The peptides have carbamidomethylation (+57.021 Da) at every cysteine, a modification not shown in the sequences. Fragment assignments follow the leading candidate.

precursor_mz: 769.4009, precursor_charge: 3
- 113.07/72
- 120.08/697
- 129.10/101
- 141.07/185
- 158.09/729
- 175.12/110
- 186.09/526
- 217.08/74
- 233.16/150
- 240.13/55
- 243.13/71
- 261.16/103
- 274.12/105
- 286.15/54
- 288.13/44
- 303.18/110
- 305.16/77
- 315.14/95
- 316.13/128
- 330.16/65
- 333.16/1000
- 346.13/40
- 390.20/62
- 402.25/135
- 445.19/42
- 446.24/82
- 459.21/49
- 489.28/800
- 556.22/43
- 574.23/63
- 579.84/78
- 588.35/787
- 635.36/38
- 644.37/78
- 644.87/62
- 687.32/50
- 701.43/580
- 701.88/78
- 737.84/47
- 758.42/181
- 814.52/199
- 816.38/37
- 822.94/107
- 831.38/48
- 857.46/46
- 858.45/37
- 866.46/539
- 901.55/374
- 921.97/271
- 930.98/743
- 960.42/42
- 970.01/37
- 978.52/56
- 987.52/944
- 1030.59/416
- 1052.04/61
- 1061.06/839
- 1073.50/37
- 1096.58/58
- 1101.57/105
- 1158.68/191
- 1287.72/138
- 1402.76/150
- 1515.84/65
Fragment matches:
  120.08 F immonium
  158.09 a2
  175.12 y1
  186.09 b2
  217.08 ES internal
  233.16 FL-CO internal
  243.13 LE internal
  261.16 FL internal
  286.15 y2-NH3
  303.18 y2
  305.16 a3
  315.14 b3-H2O
  316.13 b3-NH3
  330.16 LES internal
  333.16 b3
  346.13 ESE internal
  390.20 FLE internal
  402.25 y3
  445.19 SELD internal
  446.24 b4
  459.21 LESE internal
  489.28 y4
  579.84 y10^2
  588.35 y5
  635.36 y11-H2O^2
  644.37 y11^2
  701.43 y6
  701.88 y12^2
  737.84 b13-H2O^2
  758.42 y13^2
  814.52 y7
  822.94 y14^2
  857.46 y15-H2O^2
  866.46 y15^2
  901.55 y8
  921.97 y16-H2O^2
  930.98 y16^2
  978.52 y17-H2O^2
  987.52 y17^2
  1030.59 y9
  1061.06 y18^2
  1096.58 y19^2
  1158.68 y10
  1287.72 y11
  1402.76 y12
  1515.84 y13
Best hit: NAFLESELDEKESLLVSVQR (confidence 0.99)
PTMs: none; Monoisotopic mass: 2305.1802 Da; Cleavages seen: 19 of 19; Measured neutral mass: 2305.181 Da

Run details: Source species: Homo sapiens. Digestion was done with trypsin. Fragmentation = HCD.